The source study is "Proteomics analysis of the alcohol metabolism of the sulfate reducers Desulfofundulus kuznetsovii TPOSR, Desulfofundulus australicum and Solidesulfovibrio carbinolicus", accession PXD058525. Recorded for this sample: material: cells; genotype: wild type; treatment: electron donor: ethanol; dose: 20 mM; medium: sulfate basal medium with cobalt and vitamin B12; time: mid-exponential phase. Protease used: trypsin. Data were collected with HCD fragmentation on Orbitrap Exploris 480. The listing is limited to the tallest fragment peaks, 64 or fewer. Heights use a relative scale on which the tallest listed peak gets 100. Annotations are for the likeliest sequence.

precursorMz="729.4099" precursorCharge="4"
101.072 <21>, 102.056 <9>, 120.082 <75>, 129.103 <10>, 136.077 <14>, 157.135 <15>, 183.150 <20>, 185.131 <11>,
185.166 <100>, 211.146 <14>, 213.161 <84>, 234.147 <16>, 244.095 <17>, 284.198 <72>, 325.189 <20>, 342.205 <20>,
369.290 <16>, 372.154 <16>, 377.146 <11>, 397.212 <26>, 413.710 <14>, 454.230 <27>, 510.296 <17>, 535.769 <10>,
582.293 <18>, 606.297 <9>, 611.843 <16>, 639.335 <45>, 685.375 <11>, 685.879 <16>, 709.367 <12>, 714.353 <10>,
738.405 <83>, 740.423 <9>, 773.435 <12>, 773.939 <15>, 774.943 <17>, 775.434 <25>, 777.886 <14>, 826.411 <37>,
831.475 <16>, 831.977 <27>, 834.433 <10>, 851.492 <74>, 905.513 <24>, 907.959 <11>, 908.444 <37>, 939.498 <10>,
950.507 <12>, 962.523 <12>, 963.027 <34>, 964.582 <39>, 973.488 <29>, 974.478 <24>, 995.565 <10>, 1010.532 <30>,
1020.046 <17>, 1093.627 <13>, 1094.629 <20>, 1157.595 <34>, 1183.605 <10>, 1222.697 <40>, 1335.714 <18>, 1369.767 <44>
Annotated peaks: {"y2": 234.147, "y3": 397.212, "y4": 510.296, "y5": 639.335, "y6": 738.405, "y7": 851.492, "y8": 964.582, "y11": 1335.714, "y13(2+)": 773.435, "b2": 213.161, "b3": 284.198, "b9": 995.565, "b10": 1094.629, "b11": 1222.697, "b11(2+)": 611.843, "b12": 1369.767, "b12(2+)": 685.375, "y1-H2O": 129.103, "a2": 185.166, "int. IA-CO": 157.135, "int. LP-CO": 183.150, "int. IA": 185.131, "int. LP": 211.146, "int. NE": 244.095, "int. PIN": 325.189, "int. IVE": 342.205, "int. NEQ": 372.154, "int. PINE": 454.230, "int. PINEQ": 582.293, "imm. Q": 101.072, "imm. E": 102.056, "imm. F": 120.082, "imm. Y": 136.077, "b12(2+) isotope": 685.879, "y13(2+) isotope": 773.939}
Peptide call: VIALPTREDVQFPINEQLIVELYSK (very high)
PTMs: none; Calculated monoisotopic mass: 2913.5852 Da; Precursor mass error: +8.7 ppm; Bonds covered: 14 of 24; From protein: Small ribosomal subunit protein uS4 (rpsD, A0A4P6HSP9); Residues: 184-208; Measured neutral mass: 2913.610 Da; Residues the ladder does not order: V1-I2, L4-D9, P13-I14, N15-Q17, S24-K25